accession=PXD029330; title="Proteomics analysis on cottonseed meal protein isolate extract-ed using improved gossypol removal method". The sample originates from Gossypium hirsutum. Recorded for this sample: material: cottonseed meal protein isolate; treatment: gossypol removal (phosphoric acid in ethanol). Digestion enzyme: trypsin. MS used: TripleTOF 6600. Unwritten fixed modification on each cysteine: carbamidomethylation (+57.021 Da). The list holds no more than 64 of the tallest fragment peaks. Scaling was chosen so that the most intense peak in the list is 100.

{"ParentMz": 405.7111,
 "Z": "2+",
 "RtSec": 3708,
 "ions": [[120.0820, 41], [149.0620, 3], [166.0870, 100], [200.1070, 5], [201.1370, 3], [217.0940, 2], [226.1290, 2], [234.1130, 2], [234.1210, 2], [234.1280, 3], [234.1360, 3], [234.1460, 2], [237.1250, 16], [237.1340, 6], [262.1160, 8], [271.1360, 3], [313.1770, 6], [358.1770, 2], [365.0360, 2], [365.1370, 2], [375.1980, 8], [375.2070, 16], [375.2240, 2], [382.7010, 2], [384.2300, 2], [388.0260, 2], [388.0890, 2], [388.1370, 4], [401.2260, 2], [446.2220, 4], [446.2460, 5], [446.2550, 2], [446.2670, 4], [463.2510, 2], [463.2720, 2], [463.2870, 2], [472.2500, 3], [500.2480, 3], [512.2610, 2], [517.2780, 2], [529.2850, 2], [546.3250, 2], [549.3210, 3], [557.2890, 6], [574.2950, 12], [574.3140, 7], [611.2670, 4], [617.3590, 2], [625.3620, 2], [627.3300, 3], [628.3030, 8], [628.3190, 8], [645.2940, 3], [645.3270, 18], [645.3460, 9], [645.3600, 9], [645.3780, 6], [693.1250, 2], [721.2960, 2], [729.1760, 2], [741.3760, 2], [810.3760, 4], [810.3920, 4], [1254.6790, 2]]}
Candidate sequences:
1. NFLAQAF, 0.90
Molecular formula: C39H55N9O10; Theoretical neutral mass: 809.4072 Da; Precursor error: +0.6 ppm; Bond coverage: 5 of 6; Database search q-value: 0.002; Cleavage: one end was not made by the enzyme
Peaks accounted for: 120.0820 immonium F, 166.0870 y1+, 234.1210 a2+, 237.1250 y2+, 262.1160 b2+, 358.1770 b3-NH3+, 375.2070 b3+, 446.2460 b4+, 574.2950 b5+, 627.3300 b6-H2O+, 628.3030 b6-NH3+, 645.3270 b6+